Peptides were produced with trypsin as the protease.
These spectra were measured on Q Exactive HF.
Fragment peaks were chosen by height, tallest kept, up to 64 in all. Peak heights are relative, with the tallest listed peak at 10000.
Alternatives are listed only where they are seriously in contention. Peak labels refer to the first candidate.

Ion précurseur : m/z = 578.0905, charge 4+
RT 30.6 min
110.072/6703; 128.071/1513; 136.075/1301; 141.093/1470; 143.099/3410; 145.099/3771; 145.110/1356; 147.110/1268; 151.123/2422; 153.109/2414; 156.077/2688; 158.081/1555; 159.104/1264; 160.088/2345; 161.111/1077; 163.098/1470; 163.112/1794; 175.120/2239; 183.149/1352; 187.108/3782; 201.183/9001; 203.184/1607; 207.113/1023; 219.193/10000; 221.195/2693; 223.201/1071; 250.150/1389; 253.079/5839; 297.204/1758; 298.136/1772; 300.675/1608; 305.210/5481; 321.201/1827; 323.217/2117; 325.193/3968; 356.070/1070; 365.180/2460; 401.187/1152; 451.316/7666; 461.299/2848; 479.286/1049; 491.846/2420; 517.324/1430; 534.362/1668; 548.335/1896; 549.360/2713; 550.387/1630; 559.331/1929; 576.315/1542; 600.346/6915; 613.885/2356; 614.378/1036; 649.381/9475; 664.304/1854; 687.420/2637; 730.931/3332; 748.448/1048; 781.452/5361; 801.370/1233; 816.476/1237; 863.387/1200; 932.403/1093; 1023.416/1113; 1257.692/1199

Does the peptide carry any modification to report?
Yes; an iTRAQ 8-plex tag on K2, an iTRAQ 8-plex tag on K10 and an iTRAQ 8-plex tag on K12.

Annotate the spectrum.
649.381 [b3], 451.316 [y1], 305.210 [cleaved tag], 781.452 [y8 2+], 325.193 [b3 2+], 730.931 [y7 2+], 549.360 [y4 2+], 687.420 [y6 2+], 491.846 [y3 2+], 613.885 [y5 2+], 534.362 [b2], 550.387 [y2], 517.324 [b2-NH3], 748.448 [b4]

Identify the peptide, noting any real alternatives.
TK[+304.2054]DVTSFEDK[+304.2054]VK[+304.2054]
Assignment confidence: 0.99

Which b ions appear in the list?
b2, b3 and b4.

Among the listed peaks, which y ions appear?
y1, y2, y3, y4, y5, y6, y7 and y8.